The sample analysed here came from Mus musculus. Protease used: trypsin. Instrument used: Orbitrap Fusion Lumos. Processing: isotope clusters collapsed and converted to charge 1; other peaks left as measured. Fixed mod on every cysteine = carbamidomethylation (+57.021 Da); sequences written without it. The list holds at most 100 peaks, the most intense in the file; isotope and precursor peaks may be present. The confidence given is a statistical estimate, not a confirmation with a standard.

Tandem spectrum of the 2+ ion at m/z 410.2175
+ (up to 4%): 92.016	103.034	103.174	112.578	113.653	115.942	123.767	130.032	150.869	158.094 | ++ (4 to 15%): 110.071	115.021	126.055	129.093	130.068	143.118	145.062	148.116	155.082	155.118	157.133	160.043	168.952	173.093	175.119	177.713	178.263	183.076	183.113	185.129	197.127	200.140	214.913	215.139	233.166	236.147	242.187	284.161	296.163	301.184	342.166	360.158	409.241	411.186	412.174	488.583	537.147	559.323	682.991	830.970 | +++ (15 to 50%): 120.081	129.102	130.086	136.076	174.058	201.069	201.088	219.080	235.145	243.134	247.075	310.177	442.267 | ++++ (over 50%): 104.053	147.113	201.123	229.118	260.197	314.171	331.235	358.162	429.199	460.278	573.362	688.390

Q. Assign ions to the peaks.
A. 147.11 = y(1) +K, 260.20 = y(2) +L, 331.24 = y(3) +A, 460.28 = y(4) +E, 573.36 = y(5) +I, 688.39 = y(6) +D, 247.08 = b(2) +MD, 360.16 = b(3) +I, 129.10 = y(1)-H2O, 130.09 = y(1)-NH3, 242.19 = y(2)-H2O, 442.27 = y(4)-H2O, 219.08 = a(2), 157.13 = int(AL-CO), 173.09 = int(EA-CO), 183.08 = int(EA-H2O), 185.13 = int(AL), 201.09 = int(EA), 201.12 = int(DI-CO), 215.14 = int(IE-CO), 229.12 = int(DI), 243.13 = int(IE), 296.16 = int(IEA-H2O), 314.17 = int(IEA), 358.16 = int(DIE), 429.20 = int(DIEA), 104.05 = imm. M, 148.12 = y(1) isotope

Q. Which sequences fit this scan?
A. MDIEALK, 0.99

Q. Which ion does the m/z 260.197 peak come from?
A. m/z 260.197 = y(2); the last 2 residues (LK), charge 1+.

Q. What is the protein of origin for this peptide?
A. Large ribosomal subunit protein uL1 (Rpl10a, P53026), residues 85 to 91.